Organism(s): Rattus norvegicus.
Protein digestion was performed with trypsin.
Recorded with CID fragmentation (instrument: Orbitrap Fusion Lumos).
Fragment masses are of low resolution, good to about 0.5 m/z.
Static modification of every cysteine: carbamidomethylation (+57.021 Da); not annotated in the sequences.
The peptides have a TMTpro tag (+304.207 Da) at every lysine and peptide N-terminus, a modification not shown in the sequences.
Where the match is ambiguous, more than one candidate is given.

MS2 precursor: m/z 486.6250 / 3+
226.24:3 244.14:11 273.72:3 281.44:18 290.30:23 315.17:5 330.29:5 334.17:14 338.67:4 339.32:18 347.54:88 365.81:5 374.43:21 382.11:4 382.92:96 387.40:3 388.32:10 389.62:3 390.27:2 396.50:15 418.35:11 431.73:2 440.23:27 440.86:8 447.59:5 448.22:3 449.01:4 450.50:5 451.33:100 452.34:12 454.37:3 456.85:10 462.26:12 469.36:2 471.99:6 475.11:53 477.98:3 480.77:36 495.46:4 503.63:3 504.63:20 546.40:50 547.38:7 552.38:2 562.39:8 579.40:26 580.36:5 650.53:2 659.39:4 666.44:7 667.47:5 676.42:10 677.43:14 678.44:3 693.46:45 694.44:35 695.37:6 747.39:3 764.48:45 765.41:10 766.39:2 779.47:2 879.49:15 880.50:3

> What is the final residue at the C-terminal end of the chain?
Lysine (K).

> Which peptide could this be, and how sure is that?
IQFADQK
Estimated confidence: 0.99

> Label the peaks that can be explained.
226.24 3 n/a
244.14 11 n/a
273.72 3 n/a
281.44 18 n/a
290.30 23 y2++
315.17 5 n/a
330.29 5 n/a
334.17 14 n/a
338.67 4 n/a
339.32 18 n/a
347.54 88 n/a
365.81 5 n/a
374.43 21 n/a
382.11 4 n/a
382.92 96 b4++
387.40 3 n/a
388.32 10 n/a
389.62 3 n/a
390.27 2 a1
396.50 15 n/a
418.35 11 b1
431.73 2 n/a
440.23 27 b5++
440.86 8 n/a
447.59 5 n/a
448.22 3 n/a
449.01 4 n/a
450.50 5 n/a
451.33 100 y1
452.34 12 y1 13C
454.37 3 n/a
456.85 10 y5++
462.26 12 n/a
469.36 2 n/a
471.99 6 n/a
475.11 53 n/a
477.98 3 n/a
480.77 36 p-H2O+++
495.46 4 n/a
503.63 3 n/a
504.63 20 b6++
546.40 50 b2
547.38 7 b2 13C
552.38 2 n/a
562.39 8 y2-NH3
579.40 26 y2
580.36 5 y2 13C
650.53 2 n/a
659.39 4 n/a
666.44 7 n/a
667.47 5 n/a
676.42 10 b3-NH3 or y3-H2O
677.43 14 y3-NH3
678.44 3 y3-NH3 13C
693.46 45 b3
694.44 35 y3
695.37 6 y3 13C
747.39 3 n/a
764.48 45 b4
765.41 10 n/a
766.39 2 n/a
779.47 2 n/a
879.49 15 b5
880.50 3 b5 13C

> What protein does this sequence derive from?
Adenosylhomocysteinase-like 2 (Ahcyl2, A0A8I6ABA9), residues 161 to 167.

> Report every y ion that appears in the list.
y1, y2, y3 and y5.